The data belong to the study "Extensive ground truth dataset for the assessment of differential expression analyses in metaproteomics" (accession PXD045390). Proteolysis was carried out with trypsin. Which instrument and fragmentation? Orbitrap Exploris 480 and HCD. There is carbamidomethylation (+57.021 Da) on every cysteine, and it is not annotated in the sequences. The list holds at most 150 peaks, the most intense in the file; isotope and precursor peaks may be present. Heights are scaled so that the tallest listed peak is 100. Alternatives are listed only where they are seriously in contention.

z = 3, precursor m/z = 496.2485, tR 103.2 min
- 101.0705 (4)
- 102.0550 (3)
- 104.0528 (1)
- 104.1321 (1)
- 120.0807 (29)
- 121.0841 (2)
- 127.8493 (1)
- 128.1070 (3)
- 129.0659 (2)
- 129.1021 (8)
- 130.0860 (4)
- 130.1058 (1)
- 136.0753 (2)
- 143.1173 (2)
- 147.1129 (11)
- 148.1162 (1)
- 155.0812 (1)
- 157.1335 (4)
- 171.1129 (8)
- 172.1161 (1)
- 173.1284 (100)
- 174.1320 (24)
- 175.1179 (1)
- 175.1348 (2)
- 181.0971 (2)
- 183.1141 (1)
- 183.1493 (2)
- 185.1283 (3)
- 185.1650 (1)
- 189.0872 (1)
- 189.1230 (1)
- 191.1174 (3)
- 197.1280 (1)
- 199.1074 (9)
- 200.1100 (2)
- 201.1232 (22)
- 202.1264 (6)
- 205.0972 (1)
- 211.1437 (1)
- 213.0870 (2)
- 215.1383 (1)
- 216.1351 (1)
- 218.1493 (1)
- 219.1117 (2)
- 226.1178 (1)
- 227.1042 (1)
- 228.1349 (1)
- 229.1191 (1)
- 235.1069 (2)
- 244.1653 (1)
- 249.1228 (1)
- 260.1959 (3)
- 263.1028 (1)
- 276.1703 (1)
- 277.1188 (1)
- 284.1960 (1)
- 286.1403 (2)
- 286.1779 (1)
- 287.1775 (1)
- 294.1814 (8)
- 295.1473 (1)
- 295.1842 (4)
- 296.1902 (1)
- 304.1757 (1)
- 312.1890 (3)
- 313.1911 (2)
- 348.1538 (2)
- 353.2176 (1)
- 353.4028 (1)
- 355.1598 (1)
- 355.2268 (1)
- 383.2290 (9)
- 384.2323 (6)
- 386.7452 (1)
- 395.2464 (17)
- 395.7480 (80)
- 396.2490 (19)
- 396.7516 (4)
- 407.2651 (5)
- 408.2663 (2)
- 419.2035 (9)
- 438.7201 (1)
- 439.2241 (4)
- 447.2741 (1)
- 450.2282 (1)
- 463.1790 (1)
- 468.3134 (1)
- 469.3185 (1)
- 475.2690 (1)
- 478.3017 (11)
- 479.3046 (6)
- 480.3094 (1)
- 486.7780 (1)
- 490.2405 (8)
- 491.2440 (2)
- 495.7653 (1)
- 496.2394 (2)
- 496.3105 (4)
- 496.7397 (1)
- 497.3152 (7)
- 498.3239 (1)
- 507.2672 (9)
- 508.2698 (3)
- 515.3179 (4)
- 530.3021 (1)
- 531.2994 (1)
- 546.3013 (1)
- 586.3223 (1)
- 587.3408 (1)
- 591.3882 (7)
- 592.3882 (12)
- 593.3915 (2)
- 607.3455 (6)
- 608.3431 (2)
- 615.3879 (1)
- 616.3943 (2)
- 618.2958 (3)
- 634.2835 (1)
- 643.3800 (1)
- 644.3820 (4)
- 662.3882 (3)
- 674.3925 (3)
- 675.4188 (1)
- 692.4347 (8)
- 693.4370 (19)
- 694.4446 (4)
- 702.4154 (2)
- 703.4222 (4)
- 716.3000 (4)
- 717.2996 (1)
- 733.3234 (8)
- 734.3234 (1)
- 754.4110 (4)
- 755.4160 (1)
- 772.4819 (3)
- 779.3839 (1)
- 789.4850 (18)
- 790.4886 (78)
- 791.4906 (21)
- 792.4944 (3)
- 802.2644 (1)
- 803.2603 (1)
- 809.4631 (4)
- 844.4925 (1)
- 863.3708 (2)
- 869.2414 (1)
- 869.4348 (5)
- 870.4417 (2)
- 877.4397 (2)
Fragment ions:
mz,ion
147.1129,y1
260.1959,y2
407.2651,y3
478.3017,y4
607.3455,y5
754.4110,y6
869.4348,y7
304.1757,b2
419.2035,b3
490.2405,b4
618.2958,b5
733.3234,b6
129.1021,y1-H2O
130.0860,y1-NH3
716.3000,b6-NH3
863.3708,b7-NH3
101.0705,imm(Q)
102.0550,imm(E)
120.0807,imm(F)
121.0841,imm(F) 13C
130.1058,y1-H2O 13C
148.1162,y1 13C
408.2663,y3 13C
479.3046,y4 13C
480.3094,y4 13C2
491.2440,b4 13C
608.3431,y5 13C
717.2996,b6-NH3 13C
734.3234,b6 13C
755.4160,y6 13C
870.4417,y7 13C
Possible identities:
  RFDAQDFEAFLK, 0.99
Formula: C69H99N17O20
Calculated mass: 1485.7252 Da
Matched intensity: 19%
Source protein: DUF72 domain-containing protein (RL2396, Q1MGN3)
Organism: Rhizobium johnstonii
Neutral mass: 1485.724 Da
Residues whose order the peaks leave open: R1-F2